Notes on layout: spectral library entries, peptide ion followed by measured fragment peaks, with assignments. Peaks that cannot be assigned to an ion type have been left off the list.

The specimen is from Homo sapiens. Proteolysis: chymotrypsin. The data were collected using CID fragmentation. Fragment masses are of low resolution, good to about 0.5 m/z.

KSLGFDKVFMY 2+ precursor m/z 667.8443
313.2 20 y2
511.9 12 b9(2+)
533.3 14 b5
577.5 100 b10(2+)
631.3 9 b6-17
648.4 20 b6
659.3 40 prec-18(2+)
687.4 12 y5
776.5 10 b7
802.3 9 y6
857.5 19 b8-18
875.5 29 b8
1006.5 13 y8
1022.6 39 b9
1119.5 10 y9
1206.6 21 y10
P(correct): 0.99